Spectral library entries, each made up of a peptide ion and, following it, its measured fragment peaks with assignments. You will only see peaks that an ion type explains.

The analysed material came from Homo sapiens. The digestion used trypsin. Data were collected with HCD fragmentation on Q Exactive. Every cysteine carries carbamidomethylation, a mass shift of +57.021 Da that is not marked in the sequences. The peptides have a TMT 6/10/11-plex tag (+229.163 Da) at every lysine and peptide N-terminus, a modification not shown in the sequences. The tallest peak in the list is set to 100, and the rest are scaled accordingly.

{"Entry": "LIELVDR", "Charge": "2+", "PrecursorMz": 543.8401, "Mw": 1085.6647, "mz": [112.087,158.092,175.119,230.170,243.134,273.120,290.146,315.260,343.254,356.218,372.188,389.214,428.344,456.339,502.299,557.388,585.382,613.331,631.342,670.472,698.467,744.426,797.536,912.562], "intensity": [4,12,100,42,9,15,4,15,29,6,7,4,3,18,16,5,59,2,7,6,42,21,9,22], "ion": ["immonium R-NH3","y1-NH3","y1","intact tag","internal-IE","y2-NH3","y2","a1","b1","internal-IEL","y3-NH3","y3","a2","b2","y4","a3","b3","y5-H2O","y5","a4","b4","y6","b5","b6"]}
P(correct): 99%

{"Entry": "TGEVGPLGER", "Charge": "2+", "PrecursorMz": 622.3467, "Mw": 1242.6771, "mz": [112.087,158.092,159.076,175.119,187.072,230.170,268.166,287.135,303.223,331.218,344.157,361.183,388.240,397.209,489.288,517.283,554.294,571.321,588.357,598.341,611.316,613.342,616.352,628.342,655.363,673.373,727.411,770.426,855.516,856.453,883.511,913.475,940.532,1041.579,1069.573], "intensity": [6,18,5,82,13,61,8,5,14,18,23,9,8,6,22,80,12,13,14,6,21,32,35,30,12,100,47,8,26,6,25,45,18,9,15], "ion": ["immonium R-NH3","y1-NH3","internal-GE-CO","y1","internal-GE","intact tag","internal-GPL","y2-NH3","a1","b1","y3-NH3","y3","b2","internal-PLGE","a3","b3","y5-NH3","y5","a4","b4-H2O","y6-NH3","precursor-H2O++","b4","y6","b5-H2O","b5","y7","b6","a7","y8","b7","y9","b8","a9","b9"]}
P(correct): 99%

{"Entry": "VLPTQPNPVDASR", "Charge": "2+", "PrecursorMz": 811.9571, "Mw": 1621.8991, "mz": [158.092,175.119,212.103,230.170,301.244,309.156,312.156,315.178,327.167,329.239,333.188,414.328,442.323,448.216,523.252,627.310,640.425,644.338,740.490,758.373,768.484,855.433,966.465,979.579,1084.538,1181.592,1294.676], "intensity": [8,26,7,100,41,7,9,5,7,80,57,13,55,5,7,5,6,10,5,49,17,28,6,8,5,67,25], "ion": ["y1-NH3","y1","internal-PN","intact tag","a1","internal-PNP","internal-PVD","y3-H2O","internal-PTQ","b1","y3","a2","b2","y4","internal-PNPVD","y6-NH3","b4","y6","a5","y7","b5","y8","y9-NH3","b7","y10","y11","y12"]}
P(correct): 99%

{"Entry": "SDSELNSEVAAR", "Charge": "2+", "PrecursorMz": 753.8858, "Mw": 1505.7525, "mz": [102.055,158.092,175.119,229.130,230.170,289.208,416.262,432.228,519.259,545.305,620.312,648.305,746.381,761.389,859.467,875.435,962.465,1073.499,1075.538,1091.506,1190.570], "intensity": [10,21,86,26,87,33,57,42,26,24,21,84,19,52,39,36,31,19,85,100,54], "ion": ["immonium E","y1-NH3","y1","y2-NH3","intact tag","a1","y4","b2","b3","y5","a4","b4","y7","b5","y8","b6","b7","b8-H2O","y10","b8","b9"]}
P(correct): 99%

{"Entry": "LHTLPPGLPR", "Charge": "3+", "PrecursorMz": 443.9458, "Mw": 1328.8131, "mz": [110.071,155.081,158.092,175.119,195.113,230.170,240.661,252.134,255.145,268.166,270.169,272.172,282.180,291.185,315.260,318.695,343.255,352.198,365.218,368.230,385.256,442.278,452.319,480.315,522.304,539.331,553.368,563.352,581.363,619.358,636.384,666.453,676.436,694.446], "intensity": [16,9,3,7,2,22,29,5,31,9,28,15,28,15,16,14,44,6,11,3,3,26,10,49,6,100,8,21,23,6,54,3,5,3], "ion": ["immonium H","internal-PG","y1-NH3","y1","internal-PP","intact tag","b2++","internal-PPG","y2-NH3","internal-PGL","y5++","y2","b3-H2O++","b3++","a1","y6++","b1","internal-HTL","internal-LPPG","y3-NH3","y3","y4","a2","b2","y5-NH3","y5","a3","b3-H2O","b3","y6-NH3","y6","a4","b4-H2O","b4"]}
P(correct): 99%